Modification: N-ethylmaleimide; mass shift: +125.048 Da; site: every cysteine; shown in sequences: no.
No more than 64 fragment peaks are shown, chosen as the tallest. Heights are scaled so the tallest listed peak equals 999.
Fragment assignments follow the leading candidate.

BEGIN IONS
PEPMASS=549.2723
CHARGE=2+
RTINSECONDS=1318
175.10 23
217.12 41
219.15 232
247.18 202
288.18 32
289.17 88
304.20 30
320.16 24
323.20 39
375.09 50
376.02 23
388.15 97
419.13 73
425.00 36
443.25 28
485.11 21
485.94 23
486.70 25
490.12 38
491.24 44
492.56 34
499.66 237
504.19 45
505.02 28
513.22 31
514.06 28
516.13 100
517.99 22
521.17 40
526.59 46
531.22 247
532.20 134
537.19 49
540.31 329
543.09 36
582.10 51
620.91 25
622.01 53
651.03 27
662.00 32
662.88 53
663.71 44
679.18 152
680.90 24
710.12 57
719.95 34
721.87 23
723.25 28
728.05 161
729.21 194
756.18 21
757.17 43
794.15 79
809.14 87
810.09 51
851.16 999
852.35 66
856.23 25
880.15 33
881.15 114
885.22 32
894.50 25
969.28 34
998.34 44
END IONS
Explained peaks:
- y(1), 175.10
- y(2), 289.17
- y(3), 388.15
- y(4), 516.13
- y(5), 679.18
- y(6), 794.15
- y(7), 851.16
- y(8), 998.34
- y(8)²⁺, 499.66
- b(2), 247.18
- b(3), 304.20
- b(4), 419.13
- b(5), 582.10
- b(6), 710.12
- b(7), 809.14
- a(2), 219.15
- precursor-H2O²⁺, 540.31
- b(7) isotope, 810.09
- y(7) isotope, 852.35
Peptide: VFGDYQVNR, probability 99%
Mass error: -0.1 ppm
Backbone bonds with an ion: 8 of 8
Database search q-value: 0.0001
Precursor neutral mass: 1096.530 Da
Order taken from the database: none

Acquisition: The enzyme used for digestion was trypsin. Tandem mass spectra were obtained on Orbitrap Fusion Lumos by means of CID fragmentation. The fragment scans are low resolution (about ±0.5 m/z).